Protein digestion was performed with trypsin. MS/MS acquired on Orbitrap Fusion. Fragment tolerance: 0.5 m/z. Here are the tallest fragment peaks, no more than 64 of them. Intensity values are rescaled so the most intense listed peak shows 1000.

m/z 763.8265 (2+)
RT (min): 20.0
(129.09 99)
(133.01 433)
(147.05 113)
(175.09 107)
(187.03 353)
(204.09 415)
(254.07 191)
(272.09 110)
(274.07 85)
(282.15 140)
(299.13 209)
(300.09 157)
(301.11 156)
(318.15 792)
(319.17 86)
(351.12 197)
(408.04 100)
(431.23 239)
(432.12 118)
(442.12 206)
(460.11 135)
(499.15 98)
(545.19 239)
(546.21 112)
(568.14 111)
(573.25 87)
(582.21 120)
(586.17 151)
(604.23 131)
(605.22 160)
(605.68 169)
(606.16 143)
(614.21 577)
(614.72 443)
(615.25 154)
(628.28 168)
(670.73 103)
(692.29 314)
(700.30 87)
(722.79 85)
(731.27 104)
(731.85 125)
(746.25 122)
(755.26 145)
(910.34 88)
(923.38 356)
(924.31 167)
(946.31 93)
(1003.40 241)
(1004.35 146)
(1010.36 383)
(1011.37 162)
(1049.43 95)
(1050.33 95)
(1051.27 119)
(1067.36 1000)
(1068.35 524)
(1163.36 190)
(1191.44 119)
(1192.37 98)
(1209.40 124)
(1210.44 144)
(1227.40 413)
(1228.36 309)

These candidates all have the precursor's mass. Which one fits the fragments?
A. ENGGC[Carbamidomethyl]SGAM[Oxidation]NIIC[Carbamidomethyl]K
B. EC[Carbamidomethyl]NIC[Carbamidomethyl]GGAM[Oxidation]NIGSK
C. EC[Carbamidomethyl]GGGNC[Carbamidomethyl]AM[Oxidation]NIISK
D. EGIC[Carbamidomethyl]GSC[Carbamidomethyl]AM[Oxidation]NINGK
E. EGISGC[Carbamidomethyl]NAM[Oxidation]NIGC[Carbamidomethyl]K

Choose D, EGIC[Carbamidomethyl]GSC[Carbamidomethyl]AM[Oxidation]NINGK. Matching the b and y ions to the spectrum gives 4 for A, 2 for B, 3 for C, 17 for D and 10 for E.

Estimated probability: 0.99
Peaks accounted for:
m/z 1067.36: y10
m/z 318.15: y3
m/z 614.21: y11++
m/z 1068.35: y10 iso1
m/z 204.09: y2
m/z 1227.40: y11
m/z 1010.36: y9
m/z 923.38: y8
m/z 187.03: b2
m/z 692.29: y6
m/z 1228.36: y11 iso1
m/z 545.19: y5
m/z 431.23: y4
m/z 442.12: b4-H2O
m/z 924.31: y8 iso1
m/z 1011.37: y9 iso1
m/z 586.17: b6-H2O
m/z 1210.44: y11-NH3
m/z 282.15: b3-H2O
m/z 460.11: b4
m/z 604.23: b6
m/z 1209.40: b11
m/z 746.25: b7-H2O
m/z 1191.44: b11-H2O
m/z 147.05: y1
m/z 546.21: y5 iso1
m/z 272.09: a3
m/z 670.73: y12++
m/z 129.09: y1-H2O
m/z 499.15: b5-H2O
m/z 1049.43: y10-H2O